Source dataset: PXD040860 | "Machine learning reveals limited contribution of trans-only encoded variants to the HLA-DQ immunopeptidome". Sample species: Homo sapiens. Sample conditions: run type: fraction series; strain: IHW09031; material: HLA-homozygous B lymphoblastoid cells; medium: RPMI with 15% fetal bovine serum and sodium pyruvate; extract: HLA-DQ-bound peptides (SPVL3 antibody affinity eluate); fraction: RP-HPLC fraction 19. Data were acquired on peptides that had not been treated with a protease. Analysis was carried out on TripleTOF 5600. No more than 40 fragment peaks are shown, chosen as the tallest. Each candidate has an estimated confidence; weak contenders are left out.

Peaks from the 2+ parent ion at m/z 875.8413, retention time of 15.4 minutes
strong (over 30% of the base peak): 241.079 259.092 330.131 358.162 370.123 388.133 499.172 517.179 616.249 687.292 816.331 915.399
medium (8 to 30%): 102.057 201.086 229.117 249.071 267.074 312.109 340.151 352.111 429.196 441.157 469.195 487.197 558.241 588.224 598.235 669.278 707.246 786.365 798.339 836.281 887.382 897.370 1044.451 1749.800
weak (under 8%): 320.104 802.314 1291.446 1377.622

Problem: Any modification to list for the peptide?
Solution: Nope.

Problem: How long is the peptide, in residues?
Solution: A total of 15 residues.

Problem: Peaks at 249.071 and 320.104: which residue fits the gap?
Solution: Delta = 71.033; match: alanine (A) (residue mass 71.037).

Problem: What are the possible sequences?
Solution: EEEEVAEVEEEEADD (confidence 0.99)

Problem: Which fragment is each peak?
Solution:
* 249.071 = y2 +DD
* 320.104 = y3 +A
* 707.246 = y6 +EEE
* 836.281 = y7 +E
* 259.092 = b2 +EE
* 388.133 = b3 +E
* 517.179 = b4 +E
* 616.249 = b5 +V
* 687.292 = b6 +A
* 816.331 = b7 +E
* 915.399 = b8 +V
* 1044.451 = b9 +E
* 241.079 = b2-18
* 370.123 = b3-18
* 499.172 = b4-18
* 598.235 = b5-18
* 669.278 = b6-18
* 798.339 = b7-18
* 897.370 = b8-18
* 102.057 = a1
* 201.086 = internal AE
* 229.117 = internal EV
* 330.131 = internal EEA
* 340.151 = internal EEV-18
* 358.162 = internal EEV
* 429.196 = internal EEVA

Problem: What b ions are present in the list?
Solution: b2, b3, b4, b5, b6, b7, b8 and b9.

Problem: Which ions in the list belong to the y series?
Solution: y2, y3, y6 and y7.

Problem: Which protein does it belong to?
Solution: Amyloid-beta precursor protein (APP, P05067), residues 230 to 244.